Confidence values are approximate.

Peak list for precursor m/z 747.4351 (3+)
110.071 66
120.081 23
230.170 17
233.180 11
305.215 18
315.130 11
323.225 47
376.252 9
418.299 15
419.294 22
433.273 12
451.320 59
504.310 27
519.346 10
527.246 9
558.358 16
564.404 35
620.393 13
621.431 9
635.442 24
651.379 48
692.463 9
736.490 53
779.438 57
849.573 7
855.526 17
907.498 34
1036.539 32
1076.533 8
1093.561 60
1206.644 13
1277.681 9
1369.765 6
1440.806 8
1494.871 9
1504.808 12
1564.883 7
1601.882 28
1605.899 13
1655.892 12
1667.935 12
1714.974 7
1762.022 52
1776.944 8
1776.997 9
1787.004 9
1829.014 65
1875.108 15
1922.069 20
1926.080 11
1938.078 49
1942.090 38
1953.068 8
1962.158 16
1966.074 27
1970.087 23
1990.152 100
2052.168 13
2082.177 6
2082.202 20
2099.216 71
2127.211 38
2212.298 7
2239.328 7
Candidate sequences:
1. [TMTpro]-QAFQQEGIANITALK[TMTpro] (confidence 0.99)
Formula: C88[13C]14H168N22[15N]4O29
Calculated mass: 2239.2822 Da
Precursor mass error: +0.6 ppm
Cleavages seen: 14 of 14
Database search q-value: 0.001
Precursor neutral mass: 2239.283 Da
Fragment assignments: 120.08 = imm F | 305.22 = intact tag | 315.13 = QEG internal | 433.27 = b(1) | 451.32 = y(1) | 504.31 = b(2) | 564.40 = y(2) | 635.44 = y(3) | 651.38 = b(3) | 736.49 = y(4) | 779.44 = b(4) | 849.57 = y(5) | 907.50 = b(5) | 1036.54 = b(6) | 1076.53 = b(7)-NH3 | 1093.56 = b(7) | 1206.64 = b(8) | 1277.68 = b(9) | 1504.81 = b(11)

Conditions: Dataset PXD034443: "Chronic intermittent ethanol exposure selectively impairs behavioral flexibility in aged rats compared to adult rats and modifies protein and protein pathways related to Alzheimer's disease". Material from Rattus norvegicus was analysed. Recorded for this sample: material: hippocampus; time: aged (70 weeks old at start); tmt mix: ethanol gavage and water gavage rats; fraction: 8. Proteins were digested with trypsin. What were the spectra measured on? Q Exactive HF.